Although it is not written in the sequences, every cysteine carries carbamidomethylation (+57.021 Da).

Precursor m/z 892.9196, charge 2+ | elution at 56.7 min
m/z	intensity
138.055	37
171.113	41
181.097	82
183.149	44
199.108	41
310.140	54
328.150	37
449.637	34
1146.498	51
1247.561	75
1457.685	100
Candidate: PTEPLTTFSQFGSCGR (90%)
Modifications: only the fixed ones
Molecular formula: C77H117N21O26S
Monoisotopic mass: 1783.8199 Da
Matched intensity: 68%
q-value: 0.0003
Source protein: Factor VII-activating protease (HABP2, A0A5F5PJC3)
Protein positions: 247-262
Neutral mass: 1783.825 Da
Order not fixed by the main ion series: P1-T2, P4-T6, T7-R16
Fragment annotation:
a2 171.113
b2-H2O 181.097
b2 199.108
b3-H2O 310.140
b3 328.150
y10 1146.498
y13 1457.685

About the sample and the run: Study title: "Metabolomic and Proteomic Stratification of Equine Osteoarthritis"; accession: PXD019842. The sample was taken from Equus caballus. Experimental condition: material: synovial fluid; extract: ProteoMiner depleted. Proteins were digested with trypsin. Data were collected on Q Exactive.